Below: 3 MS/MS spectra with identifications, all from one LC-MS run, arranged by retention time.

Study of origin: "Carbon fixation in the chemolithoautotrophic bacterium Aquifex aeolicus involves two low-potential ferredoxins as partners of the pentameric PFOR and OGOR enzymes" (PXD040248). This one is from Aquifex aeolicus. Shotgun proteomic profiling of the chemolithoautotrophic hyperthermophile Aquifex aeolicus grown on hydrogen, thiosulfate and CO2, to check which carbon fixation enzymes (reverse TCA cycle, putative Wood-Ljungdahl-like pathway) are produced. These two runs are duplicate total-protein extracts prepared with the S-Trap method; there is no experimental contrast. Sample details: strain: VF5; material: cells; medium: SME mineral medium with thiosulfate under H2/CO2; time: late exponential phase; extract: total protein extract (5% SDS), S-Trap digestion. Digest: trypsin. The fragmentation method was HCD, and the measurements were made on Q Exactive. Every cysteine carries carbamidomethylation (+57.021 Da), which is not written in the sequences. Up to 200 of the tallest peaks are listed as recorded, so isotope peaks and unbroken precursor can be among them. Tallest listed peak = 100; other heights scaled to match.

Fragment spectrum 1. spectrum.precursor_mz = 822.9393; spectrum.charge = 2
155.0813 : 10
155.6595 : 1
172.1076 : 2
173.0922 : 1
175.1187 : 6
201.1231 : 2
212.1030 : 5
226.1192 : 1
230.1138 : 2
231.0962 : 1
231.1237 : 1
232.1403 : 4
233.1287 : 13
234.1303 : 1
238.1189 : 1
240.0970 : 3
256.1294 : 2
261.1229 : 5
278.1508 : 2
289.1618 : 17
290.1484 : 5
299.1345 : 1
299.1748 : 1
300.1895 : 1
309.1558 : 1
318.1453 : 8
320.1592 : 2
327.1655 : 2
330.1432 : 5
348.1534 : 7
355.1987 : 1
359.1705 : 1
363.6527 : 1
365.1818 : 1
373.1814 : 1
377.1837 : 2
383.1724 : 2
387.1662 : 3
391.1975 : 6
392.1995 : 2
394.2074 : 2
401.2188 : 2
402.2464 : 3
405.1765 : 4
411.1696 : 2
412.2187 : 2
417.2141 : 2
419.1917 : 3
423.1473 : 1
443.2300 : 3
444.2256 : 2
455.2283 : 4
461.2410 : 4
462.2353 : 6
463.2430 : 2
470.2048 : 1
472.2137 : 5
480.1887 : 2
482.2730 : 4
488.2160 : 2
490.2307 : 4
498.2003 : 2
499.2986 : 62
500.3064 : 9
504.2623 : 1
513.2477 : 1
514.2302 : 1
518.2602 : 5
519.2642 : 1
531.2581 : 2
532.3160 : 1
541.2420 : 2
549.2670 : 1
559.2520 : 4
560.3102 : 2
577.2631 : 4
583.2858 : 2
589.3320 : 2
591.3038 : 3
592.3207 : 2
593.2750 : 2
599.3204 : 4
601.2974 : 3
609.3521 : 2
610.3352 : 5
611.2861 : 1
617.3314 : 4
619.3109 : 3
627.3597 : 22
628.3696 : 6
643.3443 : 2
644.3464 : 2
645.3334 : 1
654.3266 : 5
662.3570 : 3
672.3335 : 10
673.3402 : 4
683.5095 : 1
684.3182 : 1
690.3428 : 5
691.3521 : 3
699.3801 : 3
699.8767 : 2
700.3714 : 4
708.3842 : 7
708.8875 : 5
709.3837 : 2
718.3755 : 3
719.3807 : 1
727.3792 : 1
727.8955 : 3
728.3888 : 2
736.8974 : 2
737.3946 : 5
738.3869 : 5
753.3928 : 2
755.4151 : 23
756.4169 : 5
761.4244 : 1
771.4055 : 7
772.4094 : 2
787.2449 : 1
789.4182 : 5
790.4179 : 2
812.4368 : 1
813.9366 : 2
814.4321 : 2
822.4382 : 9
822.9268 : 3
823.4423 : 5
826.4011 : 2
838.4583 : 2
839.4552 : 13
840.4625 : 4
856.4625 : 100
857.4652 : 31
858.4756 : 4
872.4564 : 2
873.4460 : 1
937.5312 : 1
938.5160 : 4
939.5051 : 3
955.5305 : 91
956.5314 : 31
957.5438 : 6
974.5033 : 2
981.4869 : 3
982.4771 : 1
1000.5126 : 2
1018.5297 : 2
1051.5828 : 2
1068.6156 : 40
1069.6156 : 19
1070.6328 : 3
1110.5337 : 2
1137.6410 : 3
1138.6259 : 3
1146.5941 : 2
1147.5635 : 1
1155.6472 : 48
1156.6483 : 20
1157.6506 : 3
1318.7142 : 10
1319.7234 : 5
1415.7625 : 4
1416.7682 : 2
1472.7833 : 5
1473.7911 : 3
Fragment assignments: 175.1187 = y1 +R; 232.1403 = y2 +G; 289.1618 = y3 +G; 402.2464 = y4 +L; 499.2986 = y5 +P; 627.3597 = y6 +Q; 755.4151 = y7 +Q; 856.4625 = y8 +T; 955.5305 = y9 +V; 1068.6156 = y10 +L; 1155.6472 = y11 +S; 1318.7142 = y12 +Y; 1415.7625 = y13 +P; 708.3842 = y13^2; 1472.7833 = y14 +G; 736.8974 = y14^2; 173.0922 = b2 +AT; 230.1138 = b3 +G; 327.1655 = b4 +P; 490.2307 = b5 +Y; 577.2631 = b6 +S; 690.3428 = b7 +L; 789.4182 = b8 +V; 1018.5297 = b10 +TQ; 482.2730 = y5-17; 610.3352 = y6-17; 738.3869 = y7-17; 838.4583 = y8-18; 1051.5828 = y10-17; 1137.6410 = y11-18; 1138.6259 = y11-17; 699.3801 = y13-18^2; 727.8955 = y14-18^2; 155.0813 = b2-18; 212.1030 = b3-18; 309.1558 = b4-18; 472.2137 = b5-18; 559.2520 = b6-18; 672.3335 = b7-18; 771.4055 = b8-18; 872.4564 = b9-18; 1000.5126 = b10-18; 462.2353 = a5; 549.2670 = a6; 761.4244 = a8; 813.9366 = precursor-18^2; 201.1231 = SL internal; 226.1192 = QP internal; 233.1287 = PY-28 internal; 238.1189 = TGP-18 internal; 256.1294 = TGP internal; 261.1229 = PY internal; 300.1895 = SLV internal; 318.1453 = GPY internal; 330.1432 = PYS-18 internal; 348.1534 = PYS internal; 405.1765 = GPYS internal; 419.1917 = TGPY internal; 455.2283 = TQQP internal; 461.2410 = PYSL internal; 560.3102 = PYSLV internal; 234.1303 = PY-28 internal isotope; 463.2430 = a5 isotope; 500.3064 = y5 isotope; 673.3402 = b7-18 isotope; 691.3521 = b7 isotope; 699.8767 = y13-18^2 isotope; 708.8875 = y13^2 isotope; 709.3837 = y13^2 2nd isotope; 756.4169 = y7 isotope; 772.4094 = b8-18 isotope; 790.4179 = b8 isotope; 814.4321 = precursor-18^2 isotope; 857.4652 = y8 isotope; 858.4756 = y8 2nd isotope; 956.5314 = y9 isotope; 1069.6156 = y10 isotope; 1156.6483 = y11 isotope; 1157.6506 = y11 2nd isotope; 1319.7234 = y12 isotope; 1416.7682 = y13 isotope; 1473.7911 = y14 isotope
Best candidate: ATGPYSLVTQQPLGGR (99%)

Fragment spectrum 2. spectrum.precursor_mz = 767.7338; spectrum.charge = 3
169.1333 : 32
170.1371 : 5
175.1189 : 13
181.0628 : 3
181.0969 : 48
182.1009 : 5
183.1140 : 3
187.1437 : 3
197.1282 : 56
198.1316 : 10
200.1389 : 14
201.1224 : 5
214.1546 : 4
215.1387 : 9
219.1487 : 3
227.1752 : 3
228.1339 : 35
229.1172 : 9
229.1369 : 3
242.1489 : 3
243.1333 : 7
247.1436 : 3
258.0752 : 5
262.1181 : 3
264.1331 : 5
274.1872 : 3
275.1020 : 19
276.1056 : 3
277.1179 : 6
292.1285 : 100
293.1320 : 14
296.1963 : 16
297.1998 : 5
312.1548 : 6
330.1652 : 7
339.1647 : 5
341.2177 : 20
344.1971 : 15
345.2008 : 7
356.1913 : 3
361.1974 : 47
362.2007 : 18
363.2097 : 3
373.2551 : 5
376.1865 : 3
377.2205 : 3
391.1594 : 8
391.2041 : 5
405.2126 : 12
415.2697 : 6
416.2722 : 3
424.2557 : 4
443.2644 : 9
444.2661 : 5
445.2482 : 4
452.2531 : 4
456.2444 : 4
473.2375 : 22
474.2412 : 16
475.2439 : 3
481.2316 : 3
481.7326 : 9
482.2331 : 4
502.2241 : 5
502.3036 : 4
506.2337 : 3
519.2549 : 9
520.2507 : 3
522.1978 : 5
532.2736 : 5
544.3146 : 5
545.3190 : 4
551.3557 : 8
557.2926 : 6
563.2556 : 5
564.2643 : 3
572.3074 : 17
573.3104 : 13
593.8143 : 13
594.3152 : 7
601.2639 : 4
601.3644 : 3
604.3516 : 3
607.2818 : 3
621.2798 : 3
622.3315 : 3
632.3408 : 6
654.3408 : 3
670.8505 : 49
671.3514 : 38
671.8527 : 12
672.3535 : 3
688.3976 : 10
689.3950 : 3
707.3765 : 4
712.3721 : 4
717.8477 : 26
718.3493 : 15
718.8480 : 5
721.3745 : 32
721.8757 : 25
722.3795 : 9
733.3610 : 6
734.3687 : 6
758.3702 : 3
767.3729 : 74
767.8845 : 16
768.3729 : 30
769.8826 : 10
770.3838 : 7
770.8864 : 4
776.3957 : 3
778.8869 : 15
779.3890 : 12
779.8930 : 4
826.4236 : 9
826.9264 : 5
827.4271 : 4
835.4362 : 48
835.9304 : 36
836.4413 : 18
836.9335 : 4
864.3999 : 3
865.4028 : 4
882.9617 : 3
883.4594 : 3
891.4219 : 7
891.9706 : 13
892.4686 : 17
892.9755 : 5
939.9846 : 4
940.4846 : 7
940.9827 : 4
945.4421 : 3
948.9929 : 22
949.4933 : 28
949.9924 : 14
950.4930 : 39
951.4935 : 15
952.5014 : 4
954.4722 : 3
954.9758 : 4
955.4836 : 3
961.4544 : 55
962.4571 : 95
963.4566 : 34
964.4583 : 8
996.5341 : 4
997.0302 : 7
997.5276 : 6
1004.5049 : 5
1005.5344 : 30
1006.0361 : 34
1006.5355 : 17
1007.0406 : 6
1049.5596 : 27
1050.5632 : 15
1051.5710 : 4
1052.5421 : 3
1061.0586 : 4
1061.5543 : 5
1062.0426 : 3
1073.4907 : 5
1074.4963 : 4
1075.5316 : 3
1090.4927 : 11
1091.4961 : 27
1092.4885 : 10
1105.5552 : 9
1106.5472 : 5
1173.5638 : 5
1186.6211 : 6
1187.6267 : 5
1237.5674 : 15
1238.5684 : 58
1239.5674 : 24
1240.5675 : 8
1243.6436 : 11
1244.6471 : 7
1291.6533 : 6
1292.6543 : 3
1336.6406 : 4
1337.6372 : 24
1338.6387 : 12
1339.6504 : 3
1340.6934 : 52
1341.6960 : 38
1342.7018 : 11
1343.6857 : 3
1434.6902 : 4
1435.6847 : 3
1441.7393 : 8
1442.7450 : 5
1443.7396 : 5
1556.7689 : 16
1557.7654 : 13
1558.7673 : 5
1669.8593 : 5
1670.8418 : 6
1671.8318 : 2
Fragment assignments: 175.1189 = y1 +R; 274.1872 = y2 +V; 373.2551 = y3 +V; 601.3644 = y5 +VE; 688.3976 = y6 +S; 950.4930 = y8 +DF; 1049.5596 = y9 +V; 1186.6211 = y10 +H; 593.8143 = y10^2; 1243.6436 = y11 +G; 1340.6934 = y12 +P; 670.8505 = y12^2; 1441.7393 = y13 +T; 721.3745 = y13^2; 1556.7689 = y14 +D; 778.8869 = y14^2; 1669.8593 = y15 +I; 835.4362 = y15^2; 891.9706 = y16^2 +I; 948.9929 = y17^2 +N; 1005.5344 = y18^2 +I; 292.1285 = b2 +YQ; 405.2126 = b3 +I; 519.2549 = b4 +N; 632.3408 = b5 +I; 712.3721 = y13-18^2; 769.8826 = y14-18^2; 826.4236 = y15-18^2; 882.9617 = y16-18^2; 939.9846 = y17-18^2; 940.4846 = y17-17^2; 996.5341 = y18-18^2; 997.0302 = y18-17^2; 1061.0586 = y19-17^2; 275.1020 = b2-17; 502.2241 = b4-17; 264.1331 = a2; 377.2205 = a3; 200.1389 = IN-28 internal; 201.1224 = ID-28 internal; 214.1546 = QI-28 internal; 227.1752 = II internal; 228.1339 = IN internal; 229.1172 = ID internal; 242.1489 = QI internal; 312.1548 = IDT-18 internal; 330.1652 = IDT internal; 341.2177 = INI internal; 356.1913 = QIN internal; 456.2444 = NIID internal; 506.2337 = PGHVD internal; 229.1369 = IN internal isotope; 276.1056 = b2-17 isotope; 293.1320 = b2 isotope; 594.3152 = y10^2 isotope; 671.3514 = y12^2 isotope; 671.8527 = y12^2 2nd isotope; 672.3535 = y12^2 3rd isotope; 689.3950 = y6 isotope; 721.8757 = y13^2 isotope; 722.3795 = y13^2 2nd isotope; 770.3838 = y14-18^2 isotope; 770.8864 = y14-18^2 2nd isotope; 779.3890 = y14^2 isotope; 779.8930 = y14^2 2nd isotope; 826.9264 = y15-18^2 isotope; 827.4271 = y15-18^2 2nd isotope; 835.9304 = y15^2 isotope; 883.4594 = y16-18^2 isotope; 892.4686 = y16^2 isotope; 892.9755 = y16^2 2nd isotope; 940.9827 = y17-17^2 isotope; 949.4933 = y17^2 isotope; 949.9924 = y17^2 2nd isotope; 951.4935 = y8 isotope; 952.5014 = y8 2nd isotope; 997.5276 = y18-17^2 isotope; 1006.0361 = y18^2 isotope; 1006.5355 = y18^2 2nd isotope; 1007.0406 = y18^2 3rd isotope; 1050.5632 = y9 isotope; 1051.5710 = y9 2nd isotope; 1061.5543 = y19-17^2 isotope; 1187.6267 = y10 isotope; 1244.6471 = y11 isotope; 1341.6960 = y12 isotope; 1342.7018 = y12 2nd isotope; 1442.7450 = y13 isotope; 1443.7396 = y13 2nd isotope; 1557.7654 = y14 isotope; 1558.7673 = y14 2nd isotope
Best candidate: YQINIIDTPGHVDFSVEVVR (99%)

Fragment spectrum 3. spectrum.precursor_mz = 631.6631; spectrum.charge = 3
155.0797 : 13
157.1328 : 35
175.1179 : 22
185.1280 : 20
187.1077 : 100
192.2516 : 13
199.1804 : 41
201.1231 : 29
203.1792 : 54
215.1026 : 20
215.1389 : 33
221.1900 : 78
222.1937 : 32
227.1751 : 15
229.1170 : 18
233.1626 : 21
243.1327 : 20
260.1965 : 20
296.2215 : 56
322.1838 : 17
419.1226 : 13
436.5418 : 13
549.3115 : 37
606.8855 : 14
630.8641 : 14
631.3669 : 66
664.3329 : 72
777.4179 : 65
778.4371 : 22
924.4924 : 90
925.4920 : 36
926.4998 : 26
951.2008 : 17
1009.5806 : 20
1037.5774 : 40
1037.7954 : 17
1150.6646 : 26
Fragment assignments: 175.1179 = y1 +R; 322.1838 = y2 +F; 549.3115 = y4 +NI; 664.3329 = y5 +D; 777.4179 = y6 +I; 924.4924 = y7 +F; 1037.5774 = y8 +I; 1150.6646 = y9 +L; 215.1026 = b2 +DV; 187.1077 = a2; 199.1804 = LI-28 internal; 201.1231 = VE-28 internal; 227.1751 = LI internal; 229.1170 = VE internal; 925.4920 = y7 isotope; 926.4998 = y7 2nd isotope
Best candidate: DVEGQDVLIFIDNIFR (99%)